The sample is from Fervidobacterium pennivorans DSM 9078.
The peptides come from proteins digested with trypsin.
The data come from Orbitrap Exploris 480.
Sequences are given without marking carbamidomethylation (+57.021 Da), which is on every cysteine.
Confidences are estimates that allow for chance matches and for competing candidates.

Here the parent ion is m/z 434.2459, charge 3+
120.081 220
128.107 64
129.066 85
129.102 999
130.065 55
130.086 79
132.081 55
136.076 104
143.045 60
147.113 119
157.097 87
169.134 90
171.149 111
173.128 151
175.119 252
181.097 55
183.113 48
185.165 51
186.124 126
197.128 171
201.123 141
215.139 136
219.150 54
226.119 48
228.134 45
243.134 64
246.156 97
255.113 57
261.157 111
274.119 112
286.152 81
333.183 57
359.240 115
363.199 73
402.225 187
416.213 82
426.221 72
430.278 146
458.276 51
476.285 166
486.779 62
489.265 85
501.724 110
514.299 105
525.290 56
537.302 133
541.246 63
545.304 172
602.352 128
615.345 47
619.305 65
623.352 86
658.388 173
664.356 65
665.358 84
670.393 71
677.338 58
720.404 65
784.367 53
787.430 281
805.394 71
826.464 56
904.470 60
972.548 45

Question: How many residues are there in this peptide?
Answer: Number of residues: 13.

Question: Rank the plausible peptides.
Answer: AGVTGKEIDAIAR
P(correct): 0.99

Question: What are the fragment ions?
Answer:
- y7, 787.430
- y1, 175.119
- y6, 658.388
- y5, 545.304
- y4, 430.278
- y10^2, 537.302
- y3, 359.240
- b6, 514.299
- y2, 246.156
- b2, 129.066
- int. TGKE, 416.213
- y9^2, 486.779
- y12^2, 615.345
- b3, 228.134
- y9, 972.548
Probable co-eluting peptide: M[Oxidation]PFLSTR (2+), giving y3 363.199, y4 476.285, y5 623.352, y6 720.404